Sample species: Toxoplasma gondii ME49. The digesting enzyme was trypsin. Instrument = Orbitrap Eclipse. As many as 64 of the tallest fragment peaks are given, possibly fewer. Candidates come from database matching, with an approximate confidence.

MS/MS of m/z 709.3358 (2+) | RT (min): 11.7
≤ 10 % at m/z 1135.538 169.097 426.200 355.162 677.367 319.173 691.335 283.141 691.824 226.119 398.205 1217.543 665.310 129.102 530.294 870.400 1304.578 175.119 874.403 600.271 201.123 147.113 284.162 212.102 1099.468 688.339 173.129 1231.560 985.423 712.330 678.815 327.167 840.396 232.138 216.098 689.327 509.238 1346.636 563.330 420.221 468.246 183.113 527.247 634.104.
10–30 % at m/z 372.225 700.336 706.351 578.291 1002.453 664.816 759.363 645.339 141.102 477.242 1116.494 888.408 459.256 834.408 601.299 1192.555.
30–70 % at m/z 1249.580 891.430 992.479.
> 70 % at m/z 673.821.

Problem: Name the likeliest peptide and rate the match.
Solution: LSTNNENDASPQK
Match probability: 90%

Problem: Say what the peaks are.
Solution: 129.10 = y1-H2O | 147.11 = y1 | 173.13 = a2 | 183.11 = b2-H2O | 201.12 = b2 | 284.16 = b3-H2O | 372.23 = y3 | 398.21 = b4-H2O | 459.26 = y4 | 530.29 = y5 | 600.27 = y11-H2O(2+) | 759.36 = y7 | 870.40 = y8-H2O | 888.41 = y8 | 985.42 = y9-NH3 | 1002.45 = y9 | 1099.47 = y10-NH3 | 1116.49 = y10 | 1217.54 = y11 | 1304.58 = y12

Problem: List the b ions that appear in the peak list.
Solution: b2.

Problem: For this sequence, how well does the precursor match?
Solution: The theoretical m/z is 709.3313, which gives an error of +6.3 ppm.

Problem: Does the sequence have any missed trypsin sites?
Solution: The peptide contains none.